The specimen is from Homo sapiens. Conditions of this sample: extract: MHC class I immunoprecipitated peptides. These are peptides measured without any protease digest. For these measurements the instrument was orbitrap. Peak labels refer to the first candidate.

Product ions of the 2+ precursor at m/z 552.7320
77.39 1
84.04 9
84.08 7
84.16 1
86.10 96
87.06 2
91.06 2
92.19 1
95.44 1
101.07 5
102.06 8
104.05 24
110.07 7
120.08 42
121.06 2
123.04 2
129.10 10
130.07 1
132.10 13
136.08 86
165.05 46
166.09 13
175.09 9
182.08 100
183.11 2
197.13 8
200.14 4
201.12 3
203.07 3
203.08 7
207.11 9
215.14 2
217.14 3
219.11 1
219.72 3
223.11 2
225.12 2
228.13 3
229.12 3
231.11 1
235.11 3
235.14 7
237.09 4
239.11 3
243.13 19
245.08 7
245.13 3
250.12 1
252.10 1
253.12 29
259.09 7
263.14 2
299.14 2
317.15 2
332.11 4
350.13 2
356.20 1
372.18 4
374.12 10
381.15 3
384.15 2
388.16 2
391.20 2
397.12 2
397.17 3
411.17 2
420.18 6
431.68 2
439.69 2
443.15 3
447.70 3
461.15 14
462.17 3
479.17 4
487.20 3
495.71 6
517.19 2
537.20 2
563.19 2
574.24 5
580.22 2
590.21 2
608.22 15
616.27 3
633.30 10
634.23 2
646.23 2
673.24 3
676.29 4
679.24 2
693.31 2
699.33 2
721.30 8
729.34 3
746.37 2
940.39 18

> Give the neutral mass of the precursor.
The value is 1103.449 Da, the product of (m/z − 1.00728) and 2.

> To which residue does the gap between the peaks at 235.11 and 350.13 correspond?
The two peaks differ by 115.02; this matches aspartate (D), residue mass 115.03.

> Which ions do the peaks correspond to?
182.08 y1 +Y, 253.12 y2 +A, 235.11 b2 +FS, 350.13 b3 +D, 479.17 b4 +E, 608.22 b5 +E, 721.30 b6 +I, 590.21 b5-H2O, 207.11 a2, 693.31 a6, 175.09 MA-CO internal, 203.07 SD internal, 203.08 MA internal, 215.14 EI-CO internal, 217.14 IM-CO internal, 225.12 EI-H2O internal, 243.13 EI internal, 245.08 DE internal, 245.13 IM internal, 259.09 EE internal, 332.11 SDE internal, 372.18 EEI internal, 374.12 DEE internal, 461.15 SDEE internal, 487.20 DEEI internal, 84.04 Imm-E-H2O, 86.10 Imm-L/I, 102.06 Imm-E, 104.05 Imm-M, 120.08 Imm-F, 136.08 Imm-Y

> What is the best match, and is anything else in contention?
FSDEEIMAY [very high]

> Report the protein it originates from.
Protein CLEC16A (CLEC16A, Q2KHT3), residues 133 to 141.

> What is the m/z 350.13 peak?
m/z 350.13 is identified as b3, representing the first 3 residues (FSD), charge 1+.

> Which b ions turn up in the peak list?
b2, b3, b4, b5 and b6.